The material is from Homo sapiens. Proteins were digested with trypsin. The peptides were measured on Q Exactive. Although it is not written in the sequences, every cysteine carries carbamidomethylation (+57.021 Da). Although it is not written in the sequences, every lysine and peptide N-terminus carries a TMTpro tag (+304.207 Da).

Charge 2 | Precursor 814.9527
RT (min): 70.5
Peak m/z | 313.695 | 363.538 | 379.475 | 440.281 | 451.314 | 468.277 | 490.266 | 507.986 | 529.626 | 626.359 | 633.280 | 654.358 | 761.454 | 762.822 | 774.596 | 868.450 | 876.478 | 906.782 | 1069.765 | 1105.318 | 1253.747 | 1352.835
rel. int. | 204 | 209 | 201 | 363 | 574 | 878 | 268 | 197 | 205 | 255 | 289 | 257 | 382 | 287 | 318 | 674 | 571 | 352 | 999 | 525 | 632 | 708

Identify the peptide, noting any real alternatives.
YWVDYFK (95%)

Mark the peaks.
{"b1": 468.277, "b4": 868.450, "y1": 451.314, "y4": 876.478, "y3": 761.454, "a1": 440.281, "b2": 654.358, "a2": 626.359}

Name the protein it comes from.
Neutral cholesterol ester hydrolase 1 (NCEH1, Q6PIU2), residues 251 to 257.

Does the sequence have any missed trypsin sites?
No, none.

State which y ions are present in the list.
y1, y3 and y4.